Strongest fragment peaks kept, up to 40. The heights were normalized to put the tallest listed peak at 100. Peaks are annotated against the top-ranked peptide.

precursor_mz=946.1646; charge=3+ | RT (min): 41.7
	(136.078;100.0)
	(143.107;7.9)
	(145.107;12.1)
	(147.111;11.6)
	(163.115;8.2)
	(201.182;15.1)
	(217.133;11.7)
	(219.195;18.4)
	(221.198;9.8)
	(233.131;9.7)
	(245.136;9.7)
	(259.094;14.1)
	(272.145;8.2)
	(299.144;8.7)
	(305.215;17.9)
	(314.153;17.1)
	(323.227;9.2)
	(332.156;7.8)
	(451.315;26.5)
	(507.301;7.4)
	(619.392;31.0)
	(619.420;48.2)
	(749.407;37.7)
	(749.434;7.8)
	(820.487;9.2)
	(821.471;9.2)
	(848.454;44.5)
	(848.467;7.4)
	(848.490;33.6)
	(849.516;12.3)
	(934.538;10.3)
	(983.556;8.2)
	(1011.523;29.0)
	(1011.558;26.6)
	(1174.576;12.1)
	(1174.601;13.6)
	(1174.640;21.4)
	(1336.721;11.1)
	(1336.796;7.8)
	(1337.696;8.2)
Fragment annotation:
451.315 y1 +K[iTRAQ8plex]
619.420 y3 +PA
821.471 y5 +SD
934.538 y6 +L
1336.721 y10
507.301 b2 +[iTRAQ8plex]-TT
749.407 b5 +GGQ
848.467 b6 +V
1011.558 b7 +Y
1174.601 b8 +Y
332.156 PFS internal
136.078 immonium Y
Best match: [iTRAQ8plex]-TTGGQVYYYYPFSALSDPAK[iTRAQ8plex] [firm]
PTMs: an iTRAQ 8-plex tag on the N-terminus and an iTRAQ 8-plex tag on K20
Elemental formula: C119[13C]14H194N28[15N]2O38
Mass error: +4.9 ppm
Matched intensity: 42%
Observed mass: 2835.472 Da

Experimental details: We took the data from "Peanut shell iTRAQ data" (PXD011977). The sample was prepared from Arachis hypogaea. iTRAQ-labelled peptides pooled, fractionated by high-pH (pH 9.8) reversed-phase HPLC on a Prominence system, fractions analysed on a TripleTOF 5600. Conditions of this sample: run type: fraction series; material: shell; extract: high-pH reversed-phase peptide fraction; itraq channels: mixed treatment conditions. Proteins were subjected to digestion with trypsin. Source instrument: TripleTOF 5600.